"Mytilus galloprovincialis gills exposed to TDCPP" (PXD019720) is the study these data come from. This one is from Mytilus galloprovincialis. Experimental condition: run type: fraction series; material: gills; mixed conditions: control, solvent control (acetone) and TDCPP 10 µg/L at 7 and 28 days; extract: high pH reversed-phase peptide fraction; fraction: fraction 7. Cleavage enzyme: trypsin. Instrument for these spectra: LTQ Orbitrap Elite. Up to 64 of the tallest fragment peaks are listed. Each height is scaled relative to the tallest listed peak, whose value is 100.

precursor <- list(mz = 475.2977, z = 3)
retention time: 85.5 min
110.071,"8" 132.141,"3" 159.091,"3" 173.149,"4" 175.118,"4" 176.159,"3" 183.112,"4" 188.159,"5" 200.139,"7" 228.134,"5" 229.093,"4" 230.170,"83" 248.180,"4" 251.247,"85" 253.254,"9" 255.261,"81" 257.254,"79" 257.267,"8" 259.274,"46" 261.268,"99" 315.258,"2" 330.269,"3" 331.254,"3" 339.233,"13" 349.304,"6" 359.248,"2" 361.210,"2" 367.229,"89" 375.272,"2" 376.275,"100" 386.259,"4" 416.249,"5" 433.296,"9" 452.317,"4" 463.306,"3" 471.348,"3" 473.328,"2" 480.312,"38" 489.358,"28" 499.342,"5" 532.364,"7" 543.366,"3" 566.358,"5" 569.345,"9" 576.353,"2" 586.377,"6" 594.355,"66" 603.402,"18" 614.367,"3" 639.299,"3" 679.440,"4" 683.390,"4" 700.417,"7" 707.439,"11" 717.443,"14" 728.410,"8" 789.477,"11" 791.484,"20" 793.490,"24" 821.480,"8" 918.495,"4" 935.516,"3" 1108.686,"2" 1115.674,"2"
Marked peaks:
m/z 376.275: y1
m/z 367.229: b1
m/z 230.170: whole tag
m/z 594.355: b3
m/z 480.312: b2
m/z 489.358: y2
m/z 793.490: a5
m/z 603.402: y3
m/z 717.443: y4
m/z 339.233: a1
m/z 707.439: b4
m/z 110.071: immonium H
m/z 821.480: b5
m/z 700.417: y4-NH3
m/z 586.377: y3-NH3
m/z 566.358: a3
m/z 918.495: b6-NH3
m/z 679.440: a4
m/z 452.317: a2
m/z 935.516: b6
m/z 471.348: y2-H2O
m/z 359.248: y1-NH3
Sequence: [TMT6plex]-HLNLNNIK[TMT6plex] [99%]
Modified residues: a TMT 6/10/11-plex tag on the N-terminus and a TMT 6/10/11-plex tag on K8
Molecular formula: C58[13C]8H112N16[15N]2O16
Error: -0.0 ppm
Matched intensity: 48%
Protein: Tropomodulin (MGAL_10B039014, A0A8B6EPT1)
Protein positions: 208-215
Organism: Mytilus galloprovincialis
Neutral mass: 1422.871 Da
Order not fixed by the main ion series: none